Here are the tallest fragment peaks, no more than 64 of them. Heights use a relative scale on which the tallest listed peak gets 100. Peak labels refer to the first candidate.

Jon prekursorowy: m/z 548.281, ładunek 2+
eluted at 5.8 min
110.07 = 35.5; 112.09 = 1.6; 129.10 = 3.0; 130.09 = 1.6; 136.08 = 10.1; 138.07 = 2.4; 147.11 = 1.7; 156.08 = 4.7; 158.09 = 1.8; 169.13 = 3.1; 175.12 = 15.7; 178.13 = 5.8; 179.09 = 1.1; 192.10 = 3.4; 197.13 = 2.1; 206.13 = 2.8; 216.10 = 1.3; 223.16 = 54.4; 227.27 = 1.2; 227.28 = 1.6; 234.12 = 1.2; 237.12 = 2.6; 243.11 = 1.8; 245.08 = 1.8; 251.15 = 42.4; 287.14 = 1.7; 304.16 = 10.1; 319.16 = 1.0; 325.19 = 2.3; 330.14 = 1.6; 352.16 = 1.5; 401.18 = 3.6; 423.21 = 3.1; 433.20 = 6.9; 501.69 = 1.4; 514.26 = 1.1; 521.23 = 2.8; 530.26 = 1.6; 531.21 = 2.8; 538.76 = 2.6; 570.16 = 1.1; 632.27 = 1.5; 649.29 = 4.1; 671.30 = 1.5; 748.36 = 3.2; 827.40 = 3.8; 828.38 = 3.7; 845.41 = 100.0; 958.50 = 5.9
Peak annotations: 175.12 (y1 +R), 521.23 (y5), 649.29 (y6 +Q), 748.36 (y7 +V), 845.41 (y8 +P), 423.21 (y8++), 958.50 (y9 +L), 251.15 (b2 +HL), 158.09 (y1-NH3), 632.27 (y6-NH3), 827.40 (y8-H2O), 828.38 (y8-NH3), 223.16 (a2), 169.13 (int PV-CO), 197.13 (int PV), 216.10 (int QS), 325.19 (int PVQ), 110.07 (immonium H), 112.09 (immonium R-NH3)
Peptide matches:
1. HLPVQSGSDR, confident
Theoretical neutral mass: 1094.5469 Da; Intensity explained: 77%; Observed mass: 1094.547 Da; Termini: one end was not made by the enzyme; Residues whose order the peaks leave open: S6-D9

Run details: For digestion, trypsin was used. Ion dissociation was performed by HCD.